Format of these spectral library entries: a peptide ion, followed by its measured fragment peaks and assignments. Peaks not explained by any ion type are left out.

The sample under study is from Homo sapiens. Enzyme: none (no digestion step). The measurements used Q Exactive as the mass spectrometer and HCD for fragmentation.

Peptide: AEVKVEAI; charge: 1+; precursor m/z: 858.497
72.081 15 Imm-V
84.081 25 Imm-K-NH3
86.097 17 Imm-L/I
132.102 7 y1
201.087 18 b2
228.171 34 internal VK
229.118 23 internal EV
300.155 30 b3
357.212 11 internal EVK
413.242 16 y4-H2O
428.250 43 b4
509.310 20 b5-H2O
527.319 100 b5
559.346 22 y5
656.361 56 b6
699.403 6 a7
727.400 65 b7
840.491 15 prec-H2O
Estimated confidence: 0.95
Also possible: IDAVKEAL, 0.05

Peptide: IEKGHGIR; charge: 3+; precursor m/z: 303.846
84.045 2 Imm-E-H2O
84.081 14 Imm-K-NH3
86.097 100 Imm-L/I
102.055 4 Imm-E
110.072 8 Imm-H
175.119 5 y1
215.139 8 a2
241.645 5 y4++
243.135 2 b2
270.157 4 y5++
288.203 2 y2
325.690 3 y6-NH3++
334.203 15 y6++
345.224 11 y3
389.719 42 y7-H2O++
398.725 15 y7++
482.284 7 y4
539.304 25 y5
Estimated confidence: 0.99

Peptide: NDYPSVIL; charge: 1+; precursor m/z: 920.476
70.066 14 Imm-P
72.082 7 Imm-V
86.097 8 Imm-L/I
136.076 57 Imm-Y
167.082 13 internal PS-H2O
185.092 11 internal PS
213.160 7 internal VI
230.077 38 b2
245.186 5 y2
266.150 38 internal PSV-H2O
284.160 71 internal PSV
330.146 6 internal YPS-H2O
348.155 6 internal YPS
365.145 8 a3
393.140 100 b3
397.245 63 internal PSVI
490.189 14 b4
510.332 6 y5-H2O
528.340 93 y5
559.213 10 b5-H2O
577.225 4 b5
648.296 10 a6
658.283 33 b6-H2O
676.294 17 b6
691.403 10 y6
761.382 6 a7
771.367 7 b7-H2O
772.357 6 b7-NH3
789.379 18 b7
Estimated confidence: 0.99

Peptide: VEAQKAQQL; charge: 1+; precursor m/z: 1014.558
84.082 5 Imm-K-NH3
101.071 3 Imm-Q
200.103 24 internal AQ
229.119 26 b2
257.161 11 internal QK
300.156 15 b3
311.137 3 internal EAQ-H2O
328.164 4 internal AQQ
328.199 22 internal AQK
329.145 6 internal EAQ
399.235 3 internal AQKA
400.219 4 a4
428.215 47 b4
456.258 5 internal QKAQ
457.244 3 internal EAQK
538.302 3 b5-H2O
556.310 40 b5
570.330 5 y5-NH3
587.351 47 y5
609.338 29 b6-H2O
627.347 100 b6
698.389 4 y6-NH3
738.385 10 b7-NH3
755.403 78 b7
786.447 37 y7
865.458 3 b8-H2O
883.462 66 b8
996.550 10 prec-H2O
997.536 28 prec-NH3
Estimated confidence: 0.99

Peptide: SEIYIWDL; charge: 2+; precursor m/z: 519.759
86.097 100 Imm-L/I
88.040 6 Imm-D
102.055 4 Imm-E
132.102 51 y1
136.076 17 Imm-Y
159.091 17 Imm-W
189.087 8 a2
217.082 20 b2
229.119 5 y2-H2O
243.133 9 internal EI
247.129 20 y2
249.160 9 internal IY-CO
277.155 14 internal IY
302.113 9 internal WD
330.166 32 b3
415.199 4 y3-H2O
465.235 8 a4
475.221 6 b4-H2O
493.224 18 b4
606.312 5 b5
Estimated confidence: 0.99